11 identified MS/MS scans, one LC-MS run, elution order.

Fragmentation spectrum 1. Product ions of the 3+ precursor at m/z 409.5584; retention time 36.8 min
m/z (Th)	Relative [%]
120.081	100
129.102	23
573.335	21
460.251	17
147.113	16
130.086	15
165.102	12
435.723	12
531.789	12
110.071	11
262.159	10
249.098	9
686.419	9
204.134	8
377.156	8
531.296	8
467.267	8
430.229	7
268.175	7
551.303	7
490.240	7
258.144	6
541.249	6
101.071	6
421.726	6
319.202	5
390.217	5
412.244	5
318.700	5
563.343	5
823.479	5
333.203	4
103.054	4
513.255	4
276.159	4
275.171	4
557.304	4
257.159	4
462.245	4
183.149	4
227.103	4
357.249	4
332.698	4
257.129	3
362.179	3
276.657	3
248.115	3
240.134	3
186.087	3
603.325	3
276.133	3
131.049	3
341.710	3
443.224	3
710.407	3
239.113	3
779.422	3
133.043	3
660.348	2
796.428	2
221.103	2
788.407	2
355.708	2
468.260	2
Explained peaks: 147.113 y1, 275.171 y2, 460.251 y4, 573.335 y5, 686.419 y6, 823.479 y7, 412.244 y7^2, 276.133 b2, 541.249 b4, 129.102 y1-H2O, 130.086 y1-NH3, 257.159 y2-H2O, 258.144 y2-NH3, 443.224 y4-NH3, 531.789 y9-NH3^2, 513.255 a4, 186.087 GQ internal, 101.071 imm(Q), 110.071 imm(H), 120.081 imm(F)
Top candidate: FQQHILGQQK
Posterior probability: 0.99
Not ruled out: nothing close
Elemental formula: C55H87N17O15
Calculated mass: 1225.6568 Da
Stretches of unproven order: F1-Q2, G7-Q8

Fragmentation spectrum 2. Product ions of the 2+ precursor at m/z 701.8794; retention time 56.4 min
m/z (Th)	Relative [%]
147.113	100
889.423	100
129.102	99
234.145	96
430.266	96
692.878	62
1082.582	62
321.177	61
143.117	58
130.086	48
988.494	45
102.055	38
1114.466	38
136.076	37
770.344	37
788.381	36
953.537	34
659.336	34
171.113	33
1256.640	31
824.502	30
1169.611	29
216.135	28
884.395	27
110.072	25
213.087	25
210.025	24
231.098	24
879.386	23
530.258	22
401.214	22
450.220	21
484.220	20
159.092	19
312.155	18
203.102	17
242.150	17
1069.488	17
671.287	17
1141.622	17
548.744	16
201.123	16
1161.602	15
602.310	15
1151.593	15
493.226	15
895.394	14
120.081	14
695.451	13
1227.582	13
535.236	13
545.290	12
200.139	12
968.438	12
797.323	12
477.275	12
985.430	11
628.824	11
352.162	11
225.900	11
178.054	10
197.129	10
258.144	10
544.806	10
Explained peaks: 147.113 y1, 234.145 y2, 321.177 y3, 450.220 y4, 1161.602 y10, 242.150 b2, 695.451 b6, 824.502 b7, 953.537 b8, 477.275 b8^2, 1082.582 b9, 1169.611 b10, 1256.640 b11, 628.824 b11^2, 129.102 y1-H2O, 130.086 y1-NH3, 216.135 y2-H2O, 1151.593 b10-H2O, 1141.622 a10, 692.878 p-H2O^2, 102.055 imm(E)
Top candidate: LQARLLEEESSK
Posterior probability: 0.99
Not ruled out: nothing close
Elemental formula: C59H103N17O22
Calculated mass: 1401.7464 Da
Stretches of unproven order: L1-Q2, A3-L6
Likely co-fragmented peptide: AVSM(+15.99)HEVNTEVTENDPVSK (3+, m/z 701.33): 171.113 b2, 258.144 b3, 430.266 y4, 545.290 y5, 659.336 y6, 770.344 b7, 788.381 y7, 884.395 b8, 889.423 y8, 988.494 y9

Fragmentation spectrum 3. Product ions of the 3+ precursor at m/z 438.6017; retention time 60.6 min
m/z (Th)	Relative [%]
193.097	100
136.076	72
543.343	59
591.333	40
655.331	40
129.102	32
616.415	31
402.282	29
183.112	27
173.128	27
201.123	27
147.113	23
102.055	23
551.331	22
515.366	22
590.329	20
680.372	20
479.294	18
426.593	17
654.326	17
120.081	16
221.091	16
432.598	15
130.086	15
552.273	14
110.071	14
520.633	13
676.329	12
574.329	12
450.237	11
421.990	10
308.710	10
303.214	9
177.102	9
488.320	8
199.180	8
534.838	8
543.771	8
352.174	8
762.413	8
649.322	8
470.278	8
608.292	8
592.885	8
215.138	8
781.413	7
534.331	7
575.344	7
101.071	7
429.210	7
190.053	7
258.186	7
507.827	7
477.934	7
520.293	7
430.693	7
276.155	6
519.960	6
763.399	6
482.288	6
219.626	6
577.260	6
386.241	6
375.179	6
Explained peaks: 147.113 y1, 303.214 y2, 402.282 y3, 515.366 y4, 258.186 y4^2, 616.415 y5, 308.710 y5^2, 507.827 y8^2, 543.343 y9^2, 129.102 y1-H2O, 130.086 y1-NH3, 219.626 b4-H2O^2, 551.331 b5-H2O, 680.372 b6-H2O, 781.413 b7-H2O, 575.344 b10-H2O^2, 102.055 a1, 201.123 a2, 432.598 p-H2O^3
Top candidate: EVARLETLVRK
Posterior probability: 0.99
Not ruled out: nothing close
Elemental formula: C57H104N18O17
Calculated mass: 1312.7827 Da
Stretches of unproven order: E1-V2, R4-E6

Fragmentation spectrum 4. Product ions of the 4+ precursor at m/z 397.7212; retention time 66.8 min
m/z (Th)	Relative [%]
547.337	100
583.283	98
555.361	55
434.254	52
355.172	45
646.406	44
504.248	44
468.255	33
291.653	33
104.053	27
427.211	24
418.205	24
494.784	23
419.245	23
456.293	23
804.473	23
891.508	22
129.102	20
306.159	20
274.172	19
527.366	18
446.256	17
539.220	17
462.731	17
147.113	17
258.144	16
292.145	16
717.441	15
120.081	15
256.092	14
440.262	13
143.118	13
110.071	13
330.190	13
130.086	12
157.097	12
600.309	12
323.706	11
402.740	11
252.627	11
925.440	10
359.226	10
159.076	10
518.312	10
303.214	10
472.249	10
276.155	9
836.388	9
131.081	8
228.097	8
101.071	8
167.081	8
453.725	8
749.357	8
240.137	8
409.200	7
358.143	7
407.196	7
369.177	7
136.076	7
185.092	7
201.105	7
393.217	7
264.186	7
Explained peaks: 147.113 y1, 303.214 y2, 434.254 y3, 547.337 y4, 274.172 y4^2, 646.406 y5, 323.706 y5^2, 717.441 y6, 359.226 y6^2, 804.473 y7, 402.740 y7^2, 891.508 y8, 446.256 y8^2, 494.784 y9^2, 330.190 y9^3, 600.309 b5, 129.102 y1-H2O, 130.086 y1-NH3, 355.172 b3-NH3, 468.255 b4-NH3, 583.283 b5-NH3, 291.653 b5-H2O^2, 292.145 b5-NH3^2, 427.211 b8-H2O^2, 925.440 b9-NH3, 462.731 b9-H2O^2, 101.071 a1, 393.217 p-H2O^4, 131.081 SA-CO internal, 157.097 PS-CO internal, 159.076 SA internal, 167.081 PS-H2O internal, 185.092 PS internal, 258.144 SAV internal, 472.249 SRLD internal, 104.053 imm(M)
Top candidate: QSRLDPSSAVLMRK
Posterior probability: 0.99
Not ruled out: nothing close
Elemental formula: C66H118N22O21S
Calculated mass: 1586.8563 Da
Stretches of unproven order: Q1-D5

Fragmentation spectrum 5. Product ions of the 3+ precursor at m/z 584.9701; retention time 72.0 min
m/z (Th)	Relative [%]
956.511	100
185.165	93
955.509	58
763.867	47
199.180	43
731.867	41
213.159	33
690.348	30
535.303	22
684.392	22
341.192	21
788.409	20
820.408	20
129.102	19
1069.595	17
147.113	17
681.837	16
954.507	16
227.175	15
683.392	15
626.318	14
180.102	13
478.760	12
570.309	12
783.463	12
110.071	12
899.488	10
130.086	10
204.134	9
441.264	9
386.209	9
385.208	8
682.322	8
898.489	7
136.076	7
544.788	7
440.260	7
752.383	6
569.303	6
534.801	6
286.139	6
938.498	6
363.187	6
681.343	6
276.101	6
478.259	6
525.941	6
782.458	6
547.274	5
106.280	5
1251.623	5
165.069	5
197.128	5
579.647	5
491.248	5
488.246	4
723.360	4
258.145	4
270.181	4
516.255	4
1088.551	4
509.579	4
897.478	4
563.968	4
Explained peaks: 147.113 y1, 363.187 y3, 491.248 y4, 544.788 y9^2, 1251.623 y10, 626.318 y10^2, 690.348 y11^2, 763.867 y12^2, 509.579 y12^3, 820.408 y13^2, 547.274 y13^3, 227.175 b2, 129.102 y1-H2O, 130.086 y1-NH3, 258.145 y2-H2O, 681.343 y11-H2O^2, 681.837 y11-NH3^2, 731.867 y12-CH4SO^2, 788.409 y13-CH4SO^2, 199.180 a2, 136.076 imm(Y)
Top candidate: ILM(+15.99)QYQARLEQSEK
Posterior probability: 0.99
Not ruled out: nothing close
Elemental formula: C75H125N21O25S
Calculated mass: 1751.8876 Da
Stretches of unproven order: Q6-E10, S12-E13

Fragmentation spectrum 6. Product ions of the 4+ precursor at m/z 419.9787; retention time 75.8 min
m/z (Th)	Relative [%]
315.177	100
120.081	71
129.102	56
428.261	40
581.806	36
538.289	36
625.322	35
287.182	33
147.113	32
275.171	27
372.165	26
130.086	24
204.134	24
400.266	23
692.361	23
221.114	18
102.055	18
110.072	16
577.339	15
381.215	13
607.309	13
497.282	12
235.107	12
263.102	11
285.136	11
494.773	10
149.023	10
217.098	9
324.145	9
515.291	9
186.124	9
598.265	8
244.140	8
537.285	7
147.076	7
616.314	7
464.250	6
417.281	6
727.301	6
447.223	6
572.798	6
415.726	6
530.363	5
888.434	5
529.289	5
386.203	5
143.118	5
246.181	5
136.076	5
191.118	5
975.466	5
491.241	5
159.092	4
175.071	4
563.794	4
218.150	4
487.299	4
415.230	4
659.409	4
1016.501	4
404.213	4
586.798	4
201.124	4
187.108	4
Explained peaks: 147.113 y1, 204.134 y2, 275.171 y3, 404.213 y4, 491.241 y5, 494.773 y9^2, 538.289 y10^2, 581.806 y11^2, 625.322 y12^2, 244.140 b2, 315.177 b3, 428.261 b4, 515.291 b5, 537.285 b10^2, 129.102 y1-H2O, 130.086 y1-NH3, 186.124 y2-H2O, 187.108 y2-NH3, 386.203 y4-H2O, 529.289 y10-H2O^2, 572.798 y11-H2O^2, 616.314 y12-H2O^2, 497.282 b5-H2O, 287.182 a3, 400.266 a4, 487.299 a5, 147.076 SS-CO internal, 175.071 SS internal, 201.124 LS internal, 102.055 imm(E)
Top candidate: RSALSSSLRDLSEAGK
Posterior probability: 0.99
Not ruled out: nothing close
Elemental formula: C68H121N23O26
Calculated mass: 1675.8853 Da
Stretches of unproven order: R1-S2, L8-D10

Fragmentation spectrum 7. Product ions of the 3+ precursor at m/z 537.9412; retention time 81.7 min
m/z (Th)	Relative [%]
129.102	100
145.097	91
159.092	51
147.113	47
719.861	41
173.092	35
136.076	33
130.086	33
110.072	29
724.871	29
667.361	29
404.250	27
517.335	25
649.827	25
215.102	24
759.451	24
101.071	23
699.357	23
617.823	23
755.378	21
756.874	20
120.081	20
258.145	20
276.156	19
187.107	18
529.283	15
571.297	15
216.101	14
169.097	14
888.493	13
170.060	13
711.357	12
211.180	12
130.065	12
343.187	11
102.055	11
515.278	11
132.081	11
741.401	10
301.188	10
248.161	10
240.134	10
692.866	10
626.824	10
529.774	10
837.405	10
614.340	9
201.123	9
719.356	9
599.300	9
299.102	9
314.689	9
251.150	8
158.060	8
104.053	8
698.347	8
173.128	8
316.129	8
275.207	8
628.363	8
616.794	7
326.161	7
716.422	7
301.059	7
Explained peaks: 147.113 y1, 248.161 y2, 599.300 y10^2, 649.827 y11^2, 699.357 y12^2, 756.874 y13^2, 215.102 b2, 129.102 y1-H2O, 130.086 y1-NH3, 617.823 y11-CH4SO^2, 667.361 y12-CH4SO^2, 724.871 y13-CH4SO^2, 187.107 a2, 102.055 imm(E), 104.053 imm(M)
Top candidate: VDVTSRAVM(+15.99)EIM(+15.99)TK
Posterior probability: 0.90
Not ruled out: nothing close
Elemental formula: C66H118N18O24S2
Calculated mass: 1610.8008 Da
Stretches of unproven order: S5-M12

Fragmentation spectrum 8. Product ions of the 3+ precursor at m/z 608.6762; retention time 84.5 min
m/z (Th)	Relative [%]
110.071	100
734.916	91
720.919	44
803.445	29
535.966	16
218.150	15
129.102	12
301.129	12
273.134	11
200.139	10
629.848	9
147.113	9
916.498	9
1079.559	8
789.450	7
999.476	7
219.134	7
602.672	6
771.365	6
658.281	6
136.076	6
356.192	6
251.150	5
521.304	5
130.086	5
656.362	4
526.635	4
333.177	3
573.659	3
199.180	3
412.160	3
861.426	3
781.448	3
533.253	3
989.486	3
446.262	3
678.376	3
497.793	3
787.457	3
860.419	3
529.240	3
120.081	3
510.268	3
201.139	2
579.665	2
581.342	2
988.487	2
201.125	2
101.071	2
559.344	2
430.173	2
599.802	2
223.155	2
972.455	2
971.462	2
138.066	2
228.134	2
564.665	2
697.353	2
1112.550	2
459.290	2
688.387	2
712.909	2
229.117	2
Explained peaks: 219.134 y2, 356.192 y3, 497.793 b8^2, 629.848 b10^2, 678.376 b11^2, 734.916 b12^2, 803.445 b13^2, 201.125 y2-H2O, 199.180 a2, 602.672 p-H2O^3, 223.155 IH-CO internal, 251.150 IH internal, 101.071 imm(Q), 110.071 imm(H), 136.076 imm(Y)
Top candidate: IIQTRRPEYTPIHLS
Posterior probability: 0.90
Not ruled out: nothing close
Elemental formula: C82H134N24O23
Calculated mass: 1823.0054 Da
Stretches of unproven order: I1-E8, Y9-T10, L14-S15

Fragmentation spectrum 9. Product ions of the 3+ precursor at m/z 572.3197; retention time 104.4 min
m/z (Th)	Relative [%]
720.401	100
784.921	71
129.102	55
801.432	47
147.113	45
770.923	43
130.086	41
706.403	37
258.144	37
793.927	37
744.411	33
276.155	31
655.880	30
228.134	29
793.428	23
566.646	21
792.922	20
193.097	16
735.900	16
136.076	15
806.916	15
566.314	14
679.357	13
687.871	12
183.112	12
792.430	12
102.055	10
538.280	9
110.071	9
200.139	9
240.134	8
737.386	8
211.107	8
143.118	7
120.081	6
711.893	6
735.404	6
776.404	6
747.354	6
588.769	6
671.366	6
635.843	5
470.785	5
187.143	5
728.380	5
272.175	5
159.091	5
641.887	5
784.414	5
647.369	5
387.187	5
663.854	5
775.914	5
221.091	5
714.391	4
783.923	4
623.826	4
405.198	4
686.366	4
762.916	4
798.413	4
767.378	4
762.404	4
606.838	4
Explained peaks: 147.113 y1, 276.155 y2, 405.198 y3, 687.871 y11^2, 744.411 y12^2, 801.432 y13^2, 228.134 b2, 470.785 b8^2, 655.880 b11^2, 720.401 b12^2, 784.921 b13^2, 129.102 y1-H2O, 130.086 y1-NH3, 258.144 y2-H2O, 387.187 y3-H2O, 635.843 y10-NH3^2, 679.357 y11-NH3^2, 735.404 y12-H2O^2, 735.900 y12-NH3^2, 792.430 y13-H2O^2, 792.922 y13-NH3^2, 211.107 b2-NH3, 647.369 b11-NH3^2, 711.893 b12-NH3^2, 775.914 b13-H2O^2, 776.404 b13-NH3^2, 200.139 a2, 566.314 p-H2O^3, 566.646 p-NH3^3, 102.055 imm(E), 793.428 y13-NH3^2 isotope, 793.927 y13-NH3^2 2nd isotope
Top candidate: LNLSSRIRQLEEEK
Posterior probability: 0.98
Not ruled out: nothing close
Elemental formula: C72H127N23O25
Calculated mass: 1713.9373 Da
Stretches of unproven order: S4-R8, Q9-E11

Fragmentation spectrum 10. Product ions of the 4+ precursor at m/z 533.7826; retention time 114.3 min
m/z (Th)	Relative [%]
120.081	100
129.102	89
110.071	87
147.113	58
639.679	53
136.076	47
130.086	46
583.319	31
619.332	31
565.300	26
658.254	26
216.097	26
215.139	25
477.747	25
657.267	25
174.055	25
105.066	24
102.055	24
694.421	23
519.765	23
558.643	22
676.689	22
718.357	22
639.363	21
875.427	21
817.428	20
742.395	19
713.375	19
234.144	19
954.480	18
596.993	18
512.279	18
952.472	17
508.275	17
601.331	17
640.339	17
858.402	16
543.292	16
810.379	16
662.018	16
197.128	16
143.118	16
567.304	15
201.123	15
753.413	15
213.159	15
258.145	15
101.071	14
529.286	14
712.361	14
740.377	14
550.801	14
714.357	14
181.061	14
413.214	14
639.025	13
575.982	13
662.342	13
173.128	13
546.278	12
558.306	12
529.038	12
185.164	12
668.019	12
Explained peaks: 147.113 y1, 413.214 y3, 512.279 y4, 583.319 y5, 129.102 y1-H2O, 130.086 y1-NH3, 258.145 y2-H2O, 102.055 a1, 215.139 a2, 529.286 p-H2O^4, 101.071 imm(Q), 110.071 imm(H)
Top candidate: ELM(+15.99)QEQVHVLGVGLAVHEK
Posterior probability: 0.90
Not ruled out: nothing close
Elemental formula: C93H154N26O29S
Calculated mass: 2131.1096 Da
Stretches of unproven order: E1-L14, H17-E18

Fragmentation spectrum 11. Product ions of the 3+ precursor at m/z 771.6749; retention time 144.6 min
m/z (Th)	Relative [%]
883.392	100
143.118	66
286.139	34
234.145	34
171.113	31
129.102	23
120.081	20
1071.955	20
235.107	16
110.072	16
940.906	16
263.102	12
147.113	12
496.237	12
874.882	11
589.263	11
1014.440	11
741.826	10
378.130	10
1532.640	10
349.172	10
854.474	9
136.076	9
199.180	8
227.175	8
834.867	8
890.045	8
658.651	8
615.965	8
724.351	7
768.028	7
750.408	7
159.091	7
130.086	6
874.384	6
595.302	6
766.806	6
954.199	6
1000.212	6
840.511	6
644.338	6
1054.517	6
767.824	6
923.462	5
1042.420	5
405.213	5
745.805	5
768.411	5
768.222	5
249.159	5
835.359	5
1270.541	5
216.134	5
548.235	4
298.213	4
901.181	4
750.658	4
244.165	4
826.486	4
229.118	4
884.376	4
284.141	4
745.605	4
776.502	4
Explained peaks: 147.113 y1, 234.145 y2, 349.172 y3, 496.237 y4, 595.302 y5, 724.351 y6, 741.826 y13^2, 834.867 y14^2, 883.392 y15^2, 940.906 y16^2, 1014.440 y17^2, 1071.955 y18^2, 171.113 b2, 286.139 b3, 548.235 b5, 129.102 y1-H2O, 130.086 y1-NH3, 216.134 y2-H2O, 874.384 y15-H2O^2, 874.882 y15-NH3^2, 143.118 a2, 229.118 LD internal, 235.107 DF-CO internal, 263.102 DF internal, 284.141 PW internal, 378.130 DFD internal, 120.081 imm(F), 159.091 imm(W)
Top candidate: GLDFDPWSNNRGDDEVFDSK
Posterior probability: 0.99
Not ruled out: nothing close
Elemental formula: C100H141N27O37
Calculated mass: 2311.9982 Da
Stretches of unproven order: G1-L2, S8-D14

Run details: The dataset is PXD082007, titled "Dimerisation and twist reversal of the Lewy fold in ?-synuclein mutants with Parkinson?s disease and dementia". Species of origin: Homo sapiens. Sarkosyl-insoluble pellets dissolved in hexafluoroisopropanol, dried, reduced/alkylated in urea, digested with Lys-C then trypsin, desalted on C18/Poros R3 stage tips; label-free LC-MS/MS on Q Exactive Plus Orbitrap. Conditions of this sample: material: brain; extract: sarkosyl-insoluble fraction; clinical group: Parkinson's disease; method: label-free LC-MS/MS, Q Exactive Plus. Proteolysis: trypsin. The experiment used HCD for fragmentation.